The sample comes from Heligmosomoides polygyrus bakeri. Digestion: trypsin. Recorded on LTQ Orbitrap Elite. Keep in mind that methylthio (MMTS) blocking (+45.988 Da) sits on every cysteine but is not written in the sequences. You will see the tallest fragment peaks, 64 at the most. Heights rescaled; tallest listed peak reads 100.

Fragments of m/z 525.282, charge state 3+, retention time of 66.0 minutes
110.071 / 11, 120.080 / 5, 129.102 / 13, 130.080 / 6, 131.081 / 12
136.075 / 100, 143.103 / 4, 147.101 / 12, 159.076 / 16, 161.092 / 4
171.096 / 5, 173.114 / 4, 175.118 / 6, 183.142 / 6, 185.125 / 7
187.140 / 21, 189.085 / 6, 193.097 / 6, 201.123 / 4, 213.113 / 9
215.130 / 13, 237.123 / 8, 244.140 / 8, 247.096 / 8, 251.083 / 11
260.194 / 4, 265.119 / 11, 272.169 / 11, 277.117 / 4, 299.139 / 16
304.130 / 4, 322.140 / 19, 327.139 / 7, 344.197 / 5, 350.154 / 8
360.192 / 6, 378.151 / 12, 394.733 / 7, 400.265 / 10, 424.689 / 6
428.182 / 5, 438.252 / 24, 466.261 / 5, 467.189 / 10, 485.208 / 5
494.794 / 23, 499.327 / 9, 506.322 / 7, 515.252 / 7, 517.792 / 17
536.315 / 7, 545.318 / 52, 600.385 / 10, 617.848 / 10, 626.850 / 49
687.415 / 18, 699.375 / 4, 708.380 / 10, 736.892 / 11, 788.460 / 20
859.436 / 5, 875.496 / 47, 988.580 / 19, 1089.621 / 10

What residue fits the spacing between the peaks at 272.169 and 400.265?
The difference is 128.096, which corresponds to lysine (K), residue mass 128.095.

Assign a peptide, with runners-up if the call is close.
TGYYTLSTSTVKPR, probable

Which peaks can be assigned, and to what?
Y immonium at 136.075 | y10^2+ at 545.318 | y11^2+ at 626.850 | y8 at 875.496 | y8^2+ at 438.252 | y9^2+ at 494.794 | y7 at 788.460 | y9 at 988.580 | b3 at 322.140 | y6 at 687.415 | b2 at 159.076 | a2 at 131.081 | y13^2+ at 736.892 | int YT at 265.119 | y2 at 272.169 | b4-H2O at 467.189 | y3 at 400.265 | y5 at 600.385 | y10 at 1089.621 | y12^2+ at 708.380 | y11-H2O^2+ at 617.848 | int YT-CO at 237.123 | y7^2+ at 394.733 | y10-H2O^2+ at 536.315 | y1 at 175.118 | int ST at 189.085 | b4 at 485.208 | int YYT at 428.182 | int ST-CO at 161.092 | int LS at 201.123 | y12-H2O^2+ at 699.375 | b3-H2O at 304.130

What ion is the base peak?
m/z 136.075 corresponds to Y immonium, i.e. the immonium ion of tyrosine.

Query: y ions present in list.
y1, y2, y3, y5, y6, y7, y8, y9, y10, y11, y12 and y13.

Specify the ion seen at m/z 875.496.
Peak at m/z 875.496, assigned y8: the last 8 residues (STSTVKPR), charge 1+.

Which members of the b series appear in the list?
b2, b3 and b4.